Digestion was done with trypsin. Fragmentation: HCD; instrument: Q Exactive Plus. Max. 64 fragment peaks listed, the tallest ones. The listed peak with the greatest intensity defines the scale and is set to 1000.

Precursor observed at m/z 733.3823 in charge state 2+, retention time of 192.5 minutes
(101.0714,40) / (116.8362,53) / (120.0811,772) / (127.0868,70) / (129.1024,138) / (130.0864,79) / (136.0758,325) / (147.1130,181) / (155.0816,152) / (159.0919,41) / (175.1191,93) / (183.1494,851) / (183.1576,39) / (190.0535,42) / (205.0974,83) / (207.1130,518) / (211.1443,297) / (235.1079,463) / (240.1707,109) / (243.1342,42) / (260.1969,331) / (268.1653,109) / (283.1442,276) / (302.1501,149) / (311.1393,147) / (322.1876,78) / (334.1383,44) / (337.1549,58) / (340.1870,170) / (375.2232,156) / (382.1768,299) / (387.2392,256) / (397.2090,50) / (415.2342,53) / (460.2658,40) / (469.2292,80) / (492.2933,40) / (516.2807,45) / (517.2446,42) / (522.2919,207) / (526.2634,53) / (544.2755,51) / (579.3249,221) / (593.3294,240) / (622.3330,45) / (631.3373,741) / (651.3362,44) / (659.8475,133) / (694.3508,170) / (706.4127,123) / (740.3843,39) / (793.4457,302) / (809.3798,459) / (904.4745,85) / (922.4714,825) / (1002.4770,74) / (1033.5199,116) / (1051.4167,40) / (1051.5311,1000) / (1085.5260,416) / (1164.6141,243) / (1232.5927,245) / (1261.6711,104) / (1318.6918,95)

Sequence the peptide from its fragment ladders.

Converting the precursor at m/z 733.3823 (2+) to neutral mass gives 1464.750 Da.

Reading the y ions from the C-terminus, with water plus a proton (19.018) as the start:
y1 147.1130: +128.0952 = K
y2 260.1969: +113.0839 = L/I
y3 375.2232: +115.0263 = D
y4 522.2919: +147.0687 = F
y5 593.3294: +71.0375 = A
y6 706.4127: +113.0833 = L/I
y7 793.4457: +87.0330 = S
y9 1051.5311: +258.0854 = a gap consistent with E + E
y10 1164.6141: +113.0830 = L/I
y11 1261.6711: +97.0570 = P
y12 1318.6918: +57.0207 = G
Difference between MH+ and the last y ion: 147.07 = F

The b ions, taken from the N-terminus, build up from a proton (1.007):
b2 205.0974: +204.0901 = maybe F + G; order not shown
b3 302.1501: +97.0527 = P
b4 415.2342: +113.0841 = L/I
b5 544.2755: +129.0413 = E

b 544.2755 plus y 793.4457 differs from the neutral mass plus two protons by 129.04 = E

The spectrum is assigned to FGPIEESLAFDLK, calculated mass 1464.750 Da. The mass differences alone cannot distinguish L from I.

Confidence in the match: very strong, 99%
Peak identities: 120.0811 = immonium F, 127.0868 = int GP-28, 129.1024 = y_1-18, 130.0864 = y_1-17, 147.1130 = y_1, 155.0816 = int GP, 183.1494 = int PI-28, 205.0974 = b_2, 211.1443 = int PI, 243.1342 = int IE, 260.1969 = y_2, 268.1653 = int GPI, 302.1501 = b_3, 334.1383 = int AFD, 340.1870 = int PIE, 375.2232 = y_3, 387.2392 = a_4, 397.2090 = int GPIE, 415.2342 = b_4, 469.2292 = int PIEE, 516.2807 = a_5, 522.2919 = y_4, 526.2634 = y_9(2+), 544.2755 = b_5, 593.3294 = y_5, 622.3330 = y_11-18(2+), 631.3373 = y_11(2+), 651.3362 = y_12-17(2+), 659.8475 = y_12(2+), 706.4127 = y_6, 793.4457 = y_7, 904.4745 = y_8-18, 1033.5199 = y_9-18, 1051.5311 = y_9, 1164.6141 = y_10, 1261.6711 = y_11, 1318.6918 = y_12
Further peaks fit a co-eluting peptide: AYFYLDDSGIFR (2+, m/z 733.85): 175.1191 = y_1, 235.1079 = b_2, 322.1876 = y_2, 382.1768 = b_3, 492.2933 = y_4, 579.3249 = y_5, 694.3508 = y_6, 809.3798 = y_7, 1085.5260 = y_9, 1232.5927 = y_10